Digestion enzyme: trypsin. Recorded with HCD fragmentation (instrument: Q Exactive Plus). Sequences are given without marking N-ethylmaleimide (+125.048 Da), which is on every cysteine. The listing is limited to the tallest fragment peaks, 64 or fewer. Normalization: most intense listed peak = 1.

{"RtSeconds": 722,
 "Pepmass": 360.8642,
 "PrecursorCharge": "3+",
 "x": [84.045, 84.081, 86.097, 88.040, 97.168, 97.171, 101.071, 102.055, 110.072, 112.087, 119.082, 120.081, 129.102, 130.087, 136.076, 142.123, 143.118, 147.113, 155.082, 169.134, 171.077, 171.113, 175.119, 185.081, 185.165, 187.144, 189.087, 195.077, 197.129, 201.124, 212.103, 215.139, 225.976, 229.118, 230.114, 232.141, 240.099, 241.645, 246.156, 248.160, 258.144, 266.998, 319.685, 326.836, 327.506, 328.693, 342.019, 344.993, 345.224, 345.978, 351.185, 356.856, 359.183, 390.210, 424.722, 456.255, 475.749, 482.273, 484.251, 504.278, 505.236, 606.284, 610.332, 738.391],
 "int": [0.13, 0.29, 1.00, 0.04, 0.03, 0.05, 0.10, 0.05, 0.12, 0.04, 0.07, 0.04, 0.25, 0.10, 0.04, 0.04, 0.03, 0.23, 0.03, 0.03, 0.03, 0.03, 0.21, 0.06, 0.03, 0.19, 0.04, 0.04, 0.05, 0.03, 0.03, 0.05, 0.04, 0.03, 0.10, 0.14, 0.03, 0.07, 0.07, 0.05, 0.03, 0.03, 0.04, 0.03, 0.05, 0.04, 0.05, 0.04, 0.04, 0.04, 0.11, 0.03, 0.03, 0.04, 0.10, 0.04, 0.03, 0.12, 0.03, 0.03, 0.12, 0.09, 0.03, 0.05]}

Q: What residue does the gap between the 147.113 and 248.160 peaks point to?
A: Between the peaks lies a gap of 101.047, matching threonine (T), for which the residue mass is 101.048.

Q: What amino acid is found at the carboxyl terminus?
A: Lysine, written K.

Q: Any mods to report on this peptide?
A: Nope.

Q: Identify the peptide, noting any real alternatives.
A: ITQQQPHTK
Assignment confidence: 0.99

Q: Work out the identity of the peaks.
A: 86.097 -> imm L/I; 84.081 -> imm K-NH3; 129.102 -> y1-H2O+; 147.113 -> y1+; 187.144 -> a2+; 84.045 -> imm Q-NH3; 110.072 -> imm H; 482.273 -> y4+; 424.722 -> y7-H2O++; 230.114 -> int. TQ; 101.071 -> imm Q; 130.087 -> y1-NH3+; 738.391 -> y6+; 215.139 -> b2+; 197.129 -> b2-H2O+; 248.160 -> y2+; 484.251 -> y8++; 610.332 -> y5+; 212.103 -> int. TQ-H2O

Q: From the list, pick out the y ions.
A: y1, y2, y4, y5, y6 and y8.